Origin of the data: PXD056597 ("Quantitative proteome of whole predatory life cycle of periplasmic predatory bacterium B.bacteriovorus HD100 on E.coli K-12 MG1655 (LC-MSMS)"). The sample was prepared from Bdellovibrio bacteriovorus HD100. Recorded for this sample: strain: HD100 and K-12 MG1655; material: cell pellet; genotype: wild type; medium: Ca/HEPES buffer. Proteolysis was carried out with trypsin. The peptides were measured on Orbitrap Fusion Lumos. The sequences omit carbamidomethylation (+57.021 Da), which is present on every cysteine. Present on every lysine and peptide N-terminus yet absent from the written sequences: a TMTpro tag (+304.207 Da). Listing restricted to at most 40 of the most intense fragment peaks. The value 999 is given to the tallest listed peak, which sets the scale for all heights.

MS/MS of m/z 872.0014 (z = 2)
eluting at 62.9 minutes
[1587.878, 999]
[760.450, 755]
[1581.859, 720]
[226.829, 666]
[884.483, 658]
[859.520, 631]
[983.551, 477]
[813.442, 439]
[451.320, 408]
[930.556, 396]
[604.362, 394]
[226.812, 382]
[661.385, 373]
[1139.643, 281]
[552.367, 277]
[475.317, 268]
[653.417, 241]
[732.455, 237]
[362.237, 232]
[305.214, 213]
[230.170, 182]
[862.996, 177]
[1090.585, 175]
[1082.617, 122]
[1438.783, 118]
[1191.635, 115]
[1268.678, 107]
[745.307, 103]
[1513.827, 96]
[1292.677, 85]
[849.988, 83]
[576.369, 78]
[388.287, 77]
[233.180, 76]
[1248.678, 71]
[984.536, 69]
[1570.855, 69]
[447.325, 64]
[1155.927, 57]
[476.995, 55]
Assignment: GLEGVVACTTK
P(correct): 99%
Not ruled out: none found
Mods: only the fixed ones
Molecular formula: C63[13C]14H133N15[15N]4O23S
Calculated mass: 1741.9894 Da
Explained intensity: 65%
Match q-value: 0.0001
Taxon: Bdellovibrio bacteriovorus
Observed mass: 1741.988 Da
Peak identities: b5 at 760.450, y5 at 884.483, b6 at 859.520, y6 at 983.551, y4 at 813.442, y1 at 451.320, b7 at 930.556, b3 at 604.362, b4 at 661.385, y8 at 1139.643, y2 at 552.367, b2 at 475.317, y3 at 653.417, a5 at 732.455, b1 at 362.237, intact tag at 305.214, precursor-18^2 at 862.996, b8 at 1090.585, y7 at 1082.617, b9 at 1191.635, y9 at 1268.678, b10 at 1292.677, a3 at 576.369, a2 at 447.325